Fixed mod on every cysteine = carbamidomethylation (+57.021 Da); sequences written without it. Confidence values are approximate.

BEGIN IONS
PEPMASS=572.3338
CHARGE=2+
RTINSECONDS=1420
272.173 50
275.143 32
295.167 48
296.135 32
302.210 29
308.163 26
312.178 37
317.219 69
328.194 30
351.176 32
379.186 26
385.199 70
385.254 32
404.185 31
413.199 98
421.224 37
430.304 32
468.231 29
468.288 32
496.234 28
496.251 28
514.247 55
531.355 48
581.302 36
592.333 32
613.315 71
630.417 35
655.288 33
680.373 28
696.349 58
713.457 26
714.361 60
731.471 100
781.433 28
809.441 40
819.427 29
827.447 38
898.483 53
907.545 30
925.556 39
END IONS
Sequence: AFGHTVTIAVK (prob. 99%)
Mods: none | Monoisotopic mass: 1142.6448 Da | Mass error: +7.2 ppm | Matched intensity: 59% | Backbone bonds with an ion: 7 of 10 | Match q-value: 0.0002 | From protein: YTH domain-containing family protein (LOC123449490, F2DLQ7) | Protein's organism: Hordeum vulgare | Residues the ladder does not order: A1-F2, G3-H4, V10-K11
Peak labels: 296.135 = internal GHT, 317.219 = y3, 385.199 = a4, 413.199 = b4, 430.304 = y4, 496.234 = b5-18, 514.247 = b5, 531.355 = y5, 613.315 = b6, 630.417 = y6, 696.349 = b7-18, 713.457 = y7-18, 714.361 = b7, 731.471 = y7, 809.441 = b8-18, 827.447 = b8, 898.483 = b9, 907.545 = y9-18, 925.556 = y9

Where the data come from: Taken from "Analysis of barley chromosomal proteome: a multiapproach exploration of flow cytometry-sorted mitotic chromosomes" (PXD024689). Taxonomy: Hordeum vulgare. Formaldehyde-fixed flow-sorted chromosomes were decrosslinked by heat, DNA digested by nuclease, proteins digested with trypsin in-gel or in-solution, peptides fractionated by SCX or reversed-phase microgradient, then nanoLC-MS/MS on a maXis UHR-Q-TOF, top-5 data-dependent CID. Conditions of this sample: strain: Morex. Proteins were subjected to digestion with trypsin. The spectra were recorded on maXis.